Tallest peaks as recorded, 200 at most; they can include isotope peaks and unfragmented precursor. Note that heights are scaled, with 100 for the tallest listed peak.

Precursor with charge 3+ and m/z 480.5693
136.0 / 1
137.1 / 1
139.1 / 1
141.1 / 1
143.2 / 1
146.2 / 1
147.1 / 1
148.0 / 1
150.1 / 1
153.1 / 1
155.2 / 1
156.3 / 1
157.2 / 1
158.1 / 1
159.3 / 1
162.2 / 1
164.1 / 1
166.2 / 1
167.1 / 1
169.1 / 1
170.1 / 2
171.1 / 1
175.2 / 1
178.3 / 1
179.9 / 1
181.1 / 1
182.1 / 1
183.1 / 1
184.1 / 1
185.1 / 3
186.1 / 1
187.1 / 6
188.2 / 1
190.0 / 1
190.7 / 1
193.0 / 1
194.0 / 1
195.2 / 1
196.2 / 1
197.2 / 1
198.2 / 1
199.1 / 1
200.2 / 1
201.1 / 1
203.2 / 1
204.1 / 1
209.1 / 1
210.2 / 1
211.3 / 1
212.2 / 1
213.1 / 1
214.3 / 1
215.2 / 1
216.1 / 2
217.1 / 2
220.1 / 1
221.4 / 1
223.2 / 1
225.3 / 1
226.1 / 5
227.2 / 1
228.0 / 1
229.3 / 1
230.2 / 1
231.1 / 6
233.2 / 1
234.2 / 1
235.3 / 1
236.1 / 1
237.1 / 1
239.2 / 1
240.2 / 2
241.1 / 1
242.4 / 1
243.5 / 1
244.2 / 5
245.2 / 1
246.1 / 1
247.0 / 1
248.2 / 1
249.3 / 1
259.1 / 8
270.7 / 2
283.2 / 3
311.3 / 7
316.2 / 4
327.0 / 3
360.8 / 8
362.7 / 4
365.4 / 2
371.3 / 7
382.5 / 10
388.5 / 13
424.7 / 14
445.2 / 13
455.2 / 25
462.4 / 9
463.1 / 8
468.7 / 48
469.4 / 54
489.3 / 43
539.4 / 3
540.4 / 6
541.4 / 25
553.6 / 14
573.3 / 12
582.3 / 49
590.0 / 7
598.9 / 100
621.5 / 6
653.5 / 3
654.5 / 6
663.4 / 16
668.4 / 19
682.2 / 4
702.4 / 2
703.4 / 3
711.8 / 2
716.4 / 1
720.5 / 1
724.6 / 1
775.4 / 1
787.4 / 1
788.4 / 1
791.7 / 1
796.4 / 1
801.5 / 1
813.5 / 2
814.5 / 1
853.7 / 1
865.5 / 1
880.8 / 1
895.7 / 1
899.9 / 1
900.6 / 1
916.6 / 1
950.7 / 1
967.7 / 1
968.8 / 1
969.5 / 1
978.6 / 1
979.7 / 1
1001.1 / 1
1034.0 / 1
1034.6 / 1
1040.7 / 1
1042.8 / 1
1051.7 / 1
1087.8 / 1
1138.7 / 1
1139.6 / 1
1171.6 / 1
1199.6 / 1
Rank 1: EFGEEQVHIWR[Label:13C(6)15N(4)]
Probability: 99%
Could also be: nothing close
Modified residues: a heavy SILAC label on R11
Backbone bonds with an ion: 7 of 10
Observed mass: 1438.686 Da
Stretches of unproven order: E1-F2, Q6-V7, H8-I9
Fragment assignments: 582.3 (y9(2+)); 489.3 (y7(2+)); 553.6 (y8(2+)); 424.7 (y6(2+)); 445.2 (b4-H2O); 573.3 (y9-H2O(2+)); 259.1 (b2-H2O); 311.3 (y4(2+)); 371.3 (y2); 621.5 (y4); 316.2 (b3-H2O); 185.1 (y1)

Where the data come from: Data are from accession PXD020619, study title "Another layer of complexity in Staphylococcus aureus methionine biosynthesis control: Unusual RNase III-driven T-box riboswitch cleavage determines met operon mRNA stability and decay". The specimen is from Staphylococcus aureus subsp. aureus str. Newman. Conditions of this sample: strain: Newman; material: cells; medium: chemically defined medium without methionine; treatment: methionine addition after methionine deprivation; dose: 10 mM methionine. Protease used: trypsin. Expect fragment mass errors of up to 0.5 m/z.